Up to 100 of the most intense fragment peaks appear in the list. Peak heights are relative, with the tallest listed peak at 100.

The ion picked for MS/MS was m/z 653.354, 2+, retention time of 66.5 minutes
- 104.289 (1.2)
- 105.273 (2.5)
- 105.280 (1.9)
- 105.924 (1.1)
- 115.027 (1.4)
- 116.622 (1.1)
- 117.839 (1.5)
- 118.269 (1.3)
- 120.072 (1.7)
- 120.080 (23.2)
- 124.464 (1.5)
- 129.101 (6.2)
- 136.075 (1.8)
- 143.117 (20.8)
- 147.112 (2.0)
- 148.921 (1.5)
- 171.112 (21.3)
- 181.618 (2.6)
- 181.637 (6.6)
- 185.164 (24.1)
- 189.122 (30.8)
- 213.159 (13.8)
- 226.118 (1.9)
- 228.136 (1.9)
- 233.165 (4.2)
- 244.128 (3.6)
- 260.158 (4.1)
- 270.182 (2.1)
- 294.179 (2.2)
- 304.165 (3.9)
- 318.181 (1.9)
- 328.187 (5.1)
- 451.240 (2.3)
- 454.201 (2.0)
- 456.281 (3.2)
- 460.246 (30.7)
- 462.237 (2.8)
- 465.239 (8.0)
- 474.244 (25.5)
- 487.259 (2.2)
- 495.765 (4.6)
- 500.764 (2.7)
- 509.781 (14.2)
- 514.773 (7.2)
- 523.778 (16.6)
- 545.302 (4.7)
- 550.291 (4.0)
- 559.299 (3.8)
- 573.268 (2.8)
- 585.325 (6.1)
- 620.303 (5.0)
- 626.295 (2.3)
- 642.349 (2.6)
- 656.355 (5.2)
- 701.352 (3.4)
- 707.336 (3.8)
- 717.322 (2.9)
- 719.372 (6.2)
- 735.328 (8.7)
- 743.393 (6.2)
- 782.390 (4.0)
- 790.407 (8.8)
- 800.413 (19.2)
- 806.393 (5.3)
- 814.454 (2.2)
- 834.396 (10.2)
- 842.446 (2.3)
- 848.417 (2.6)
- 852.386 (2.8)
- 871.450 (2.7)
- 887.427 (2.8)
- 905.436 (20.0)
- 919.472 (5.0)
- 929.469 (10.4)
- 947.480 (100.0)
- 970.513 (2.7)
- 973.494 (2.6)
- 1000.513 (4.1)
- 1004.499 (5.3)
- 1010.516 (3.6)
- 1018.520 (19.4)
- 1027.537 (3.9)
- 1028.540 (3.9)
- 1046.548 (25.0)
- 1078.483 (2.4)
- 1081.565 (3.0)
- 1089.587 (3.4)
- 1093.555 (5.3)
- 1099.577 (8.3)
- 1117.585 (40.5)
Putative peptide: VLDKEGTGFVAVA (confidence 99%)
Formula: C59H96N14O19
Calculated monoisotopic mass: 1304.6976 Da
Intensity explained: 60%
Backbone bonds with an ion: 10 of 12
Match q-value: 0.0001
Neutral mass: 1304.693 Da
Specificity: one end was not made by the enzyme
Peak annotations: Imm-F 120.08; y2-H2O 171.11; a2 185.16; y2 189.12; b2 213.16; int DK 244.13; y3 260.16; int VAV 270.18; int GFV 304.17; int FVA 318.18; b3 328.19; b4 456.28; b9-H2O 2+ 465.24; b9 2+ 474.24; b10-H2O 2+ 514.77; b10 2+ 523.78; b11-H2O 2+ 550.29; b11 2+ 559.30; b5 585.33; b6 642.35; b7 743.39; b8 800.41; b9-H2O 929.47; b9 947.48; b10-H2O 1028.54; b10 1046.55; a11 1089.59; y11 1093.56; b11-H2O 1099.58; b11 1117.59

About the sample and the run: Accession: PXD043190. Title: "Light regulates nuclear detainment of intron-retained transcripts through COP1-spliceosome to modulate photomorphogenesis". Sample from Arabidopsis thaliana. Recorded for this sample: genotype: DCS1 overexpression (YFP tag); treatment: immunoprecipitation bait DCS1 (YFP tag). Digestion enzyme: trypsin. The measurements used Orbitrap Fusion as the mass spectrometer and HCD for fragmentation.